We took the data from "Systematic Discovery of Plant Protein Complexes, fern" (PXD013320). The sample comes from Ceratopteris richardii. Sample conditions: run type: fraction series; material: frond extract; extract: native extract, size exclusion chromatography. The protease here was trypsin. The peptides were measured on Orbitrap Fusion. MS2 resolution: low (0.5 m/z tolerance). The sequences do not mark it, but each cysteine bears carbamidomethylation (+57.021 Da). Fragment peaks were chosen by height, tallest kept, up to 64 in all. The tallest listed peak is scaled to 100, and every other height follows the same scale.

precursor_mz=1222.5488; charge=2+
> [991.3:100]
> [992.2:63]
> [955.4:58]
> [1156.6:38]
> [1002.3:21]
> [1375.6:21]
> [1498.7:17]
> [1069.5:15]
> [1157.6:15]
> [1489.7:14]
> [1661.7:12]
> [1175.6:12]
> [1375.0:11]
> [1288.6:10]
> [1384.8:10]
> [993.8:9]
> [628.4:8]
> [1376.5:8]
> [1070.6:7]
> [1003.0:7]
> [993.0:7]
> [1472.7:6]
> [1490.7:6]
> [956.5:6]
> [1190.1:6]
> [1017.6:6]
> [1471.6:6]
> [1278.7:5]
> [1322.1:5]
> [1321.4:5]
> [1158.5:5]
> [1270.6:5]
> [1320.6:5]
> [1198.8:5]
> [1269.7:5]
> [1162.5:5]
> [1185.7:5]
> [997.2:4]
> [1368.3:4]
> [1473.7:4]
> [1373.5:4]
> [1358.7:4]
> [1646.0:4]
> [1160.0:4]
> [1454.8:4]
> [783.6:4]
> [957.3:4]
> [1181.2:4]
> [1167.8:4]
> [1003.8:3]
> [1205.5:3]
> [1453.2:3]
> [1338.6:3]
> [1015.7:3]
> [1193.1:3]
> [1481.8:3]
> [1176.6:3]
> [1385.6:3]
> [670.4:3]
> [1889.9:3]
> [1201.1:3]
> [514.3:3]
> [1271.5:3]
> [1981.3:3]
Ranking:
1) IYDYDLYNDISNPDDNPELR - 99%
Mods: none
Theoretical neutral mass: 2443.0816 Da
Error: +0.6 ppm
Explained intensity: 45%
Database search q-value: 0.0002
Protein: Lipoxygenase (KP509_04G084600, A0A8T2V200)
Protein positions: 175-194
Taxon: Ceratopteris richardii
Observed mass: 2443.083 Da
Residues the ladder does not order: I1-Y4, P13-D15, P17-R20
Peak identities: 514.3 (y4), 628.4 (y5), 670.4 (b5), 955.4 (y8), 956.5 (y8 isotope), 1069.5 (y9), 1070.6 (y9 isotope), 1156.6 (y10), 1175.6 (b9), 1176.6 (b9 isotope), 1269.7 (y11), 1270.6 (b10-H2O), 1288.6 (b10), 1358.7 (b11-NH3), 1375.6 (b11), 1376.5 (b11 isotope), 1384.8 (y12), 1385.6 (y12 isotope), 1471.6 (b12-H2O), 1472.7 (b12-NH3), 1473.7 (b12-NH3 isotope), 1481.8 (y13-NH3), 1489.7 (b12), 1490.7 (b12 isotope), 1498.7 (y13), 1661.7 (y14), 1889.9 (y16)